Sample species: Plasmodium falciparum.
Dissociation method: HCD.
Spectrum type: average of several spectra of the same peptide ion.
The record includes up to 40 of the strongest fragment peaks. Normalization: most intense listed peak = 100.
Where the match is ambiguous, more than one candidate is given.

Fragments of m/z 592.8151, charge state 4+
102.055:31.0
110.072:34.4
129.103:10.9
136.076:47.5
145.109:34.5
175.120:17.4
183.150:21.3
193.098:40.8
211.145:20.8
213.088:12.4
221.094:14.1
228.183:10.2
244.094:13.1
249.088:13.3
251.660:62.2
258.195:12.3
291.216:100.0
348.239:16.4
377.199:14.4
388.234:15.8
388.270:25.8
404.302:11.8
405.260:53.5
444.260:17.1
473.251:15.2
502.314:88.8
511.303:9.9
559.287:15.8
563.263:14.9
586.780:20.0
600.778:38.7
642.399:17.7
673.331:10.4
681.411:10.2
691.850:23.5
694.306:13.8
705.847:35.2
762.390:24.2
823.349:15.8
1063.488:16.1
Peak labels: y1 = 291.216, y3 = 502.314, y3++ = 251.660, y2 = 405.260, b9++ = 600.778, b11++ = 705.847, cleaved tag = 145.109, H immonium = 110.072, E immonium = 102.055, b12++ = 762.390, internal PI-CO = 183.150, internal PI = 211.145, b3 = 444.260, b8 = 1063.488, y2-NH3 = 388.234, b4 = 559.287, internal QD = 244.094, b5 = 673.331
Candidate peptides:
  [+144.1021]-ALDDNFQDHPILLTEPNK[+144.1021] (99%)
Theoretical neutral mass: 2367.2314 Da
Bonds covered: 10 of 17
Residues the ladder does not order: A1-D3, F6-D8, P10-I11, L13-E15